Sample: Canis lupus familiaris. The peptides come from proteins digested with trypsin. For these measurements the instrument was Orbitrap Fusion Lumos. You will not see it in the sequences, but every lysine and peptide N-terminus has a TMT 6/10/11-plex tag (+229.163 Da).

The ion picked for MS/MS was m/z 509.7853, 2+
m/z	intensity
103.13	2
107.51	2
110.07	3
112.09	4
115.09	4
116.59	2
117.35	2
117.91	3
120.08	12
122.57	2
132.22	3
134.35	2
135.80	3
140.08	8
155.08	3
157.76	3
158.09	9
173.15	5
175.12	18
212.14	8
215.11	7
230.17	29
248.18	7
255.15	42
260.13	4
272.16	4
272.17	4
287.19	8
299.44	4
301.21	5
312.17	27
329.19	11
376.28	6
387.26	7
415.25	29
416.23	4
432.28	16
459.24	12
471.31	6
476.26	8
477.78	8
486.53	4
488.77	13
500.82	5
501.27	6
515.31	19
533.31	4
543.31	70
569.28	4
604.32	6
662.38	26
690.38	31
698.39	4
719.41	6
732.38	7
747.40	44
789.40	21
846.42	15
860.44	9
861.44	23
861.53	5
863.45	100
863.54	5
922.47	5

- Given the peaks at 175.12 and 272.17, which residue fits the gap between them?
  The observed gap, 97.05, agrees with the residue mass of proline (P), 97.05.

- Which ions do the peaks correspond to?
  m/z 175.12: y1
m/z 272.17: y2
m/z 329.19: y3
m/z 476.26: y4
m/z 604.32: y5
m/z 732.38: y6
m/z 287.19: b1
m/z 415.25: b2
m/z 543.31: b3
m/z 690.38: b4
m/z 747.40: b5
m/z 158.09: y1-NH3
m/z 255.15: y2-NH3
m/z 312.17: y3-NH3
m/z 459.24: y4-NH3
m/z 387.26: a2
m/z 515.31: a3
m/z 662.38: a4
m/z 719.41: a5
m/z 501.27: prec-NH3^2
m/z 155.08: int GP
m/z 112.09: immonium R-NH3
m/z 120.08: immonium F
m/z 230.17: tag ion

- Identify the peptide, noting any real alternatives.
  * GQQFGPR (prob. 0.99)

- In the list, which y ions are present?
  y1, y2, y3, y4, y5 and y6.